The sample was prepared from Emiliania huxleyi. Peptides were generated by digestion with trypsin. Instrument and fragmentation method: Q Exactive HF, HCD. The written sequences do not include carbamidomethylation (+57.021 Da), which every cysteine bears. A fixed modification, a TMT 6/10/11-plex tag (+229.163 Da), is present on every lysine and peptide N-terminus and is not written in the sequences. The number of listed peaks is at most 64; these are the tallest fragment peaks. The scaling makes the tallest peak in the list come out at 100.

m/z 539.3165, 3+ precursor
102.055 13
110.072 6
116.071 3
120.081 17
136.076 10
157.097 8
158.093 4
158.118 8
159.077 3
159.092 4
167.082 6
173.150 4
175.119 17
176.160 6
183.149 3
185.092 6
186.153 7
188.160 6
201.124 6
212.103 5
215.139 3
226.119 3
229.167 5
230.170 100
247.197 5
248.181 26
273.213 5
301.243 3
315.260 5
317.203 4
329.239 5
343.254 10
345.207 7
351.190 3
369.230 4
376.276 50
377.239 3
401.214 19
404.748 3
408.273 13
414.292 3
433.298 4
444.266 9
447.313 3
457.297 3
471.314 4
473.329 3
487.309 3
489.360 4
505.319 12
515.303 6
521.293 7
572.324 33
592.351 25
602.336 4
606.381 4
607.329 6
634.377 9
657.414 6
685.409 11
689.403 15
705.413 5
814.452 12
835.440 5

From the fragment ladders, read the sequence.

The precursor's neutral mass is 1614.928 Da, given m/z 539.3165 and charge 3+.

y series, read from the C-terminus, starting from water plus a proton (19.018):
y1 376.276: +357.258 = K(+229.16)
y2 505.319: +129.043 = E
y3 592.351: +87.032 = S
y4 689.403: +97.052 = P
The last y ion falls 926.53 short of MH+, which corresponds to an unassigned stretch

b ladder as read from the N-terminus, with a proton (1.007) as the base:
b(n) 515.303: +514.296 = maybe E + R, or V + W, after taking off the terminal +229.16; order not shown
b(n) 572.324: +57.021 = G
b(n) 685.409: +113.085 = L/I
b(n) 814.452: +129.043 = E

Across the two ladders, b 814.452 to the complement of y 689.403: 113.09 = L/I

From these steps alone: <gap 514.296>GLELPSEK. L = Leu or Ile.

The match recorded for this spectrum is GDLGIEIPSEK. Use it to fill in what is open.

(tmt)-GDL weighs 514.295, for the gap of 514.296.
The whole peptide comes to 1614.923 Da, against 1614.928 measured.

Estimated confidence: 0.99
Peak labels: 102.055 = Imm-E; 230.170 = whole tag; 345.207 = y(4)++; 376.276 = y(1); 487.309 = a(3); 505.319 = y(2); 515.303 = b(3); 572.324 = b(4); 592.351 = y(3); 657.414 = a(5); 685.409 = b(5); 689.403 = y(4); 814.452 = b(6)